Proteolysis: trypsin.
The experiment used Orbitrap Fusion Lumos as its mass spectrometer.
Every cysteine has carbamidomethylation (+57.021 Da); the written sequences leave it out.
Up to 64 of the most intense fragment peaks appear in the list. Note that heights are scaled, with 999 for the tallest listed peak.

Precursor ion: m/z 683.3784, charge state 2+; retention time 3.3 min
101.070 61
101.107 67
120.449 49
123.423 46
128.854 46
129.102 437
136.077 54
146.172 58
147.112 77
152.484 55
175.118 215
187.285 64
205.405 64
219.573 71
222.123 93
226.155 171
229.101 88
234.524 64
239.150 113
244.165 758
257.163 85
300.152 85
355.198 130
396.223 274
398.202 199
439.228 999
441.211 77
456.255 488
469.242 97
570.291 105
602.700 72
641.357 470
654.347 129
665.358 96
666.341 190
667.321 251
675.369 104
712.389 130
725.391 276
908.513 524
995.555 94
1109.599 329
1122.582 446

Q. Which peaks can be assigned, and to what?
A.
m/z 147.112: y1+ +K
m/z 244.165: y2+ +P
m/z 641.357: y6+
m/z 712.389: y7+ +A
m/z 908.513: y9+ +PV
m/z 995.555: y10+ +S
m/z 1109.599: y11+ +N
m/z 257.163: b2+ +KQ
m/z 654.347: b6+
m/z 725.391: b7+ +A
m/z 1122.582: b11+
m/z 129.102: y1-H2O+
m/z 226.155: y2-H2O+
m/z 355.198: y3-NH3+
m/z 239.150: b2-H2O+
m/z 441.211: b4-NH3+
m/z 101.107: a1+
m/z 398.202: internal-NSPV
m/z 101.070: imm Q

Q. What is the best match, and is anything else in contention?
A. KQNSPVAPTAQPK, near certain, 99%

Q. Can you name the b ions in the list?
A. b2, b6, b7 and b11.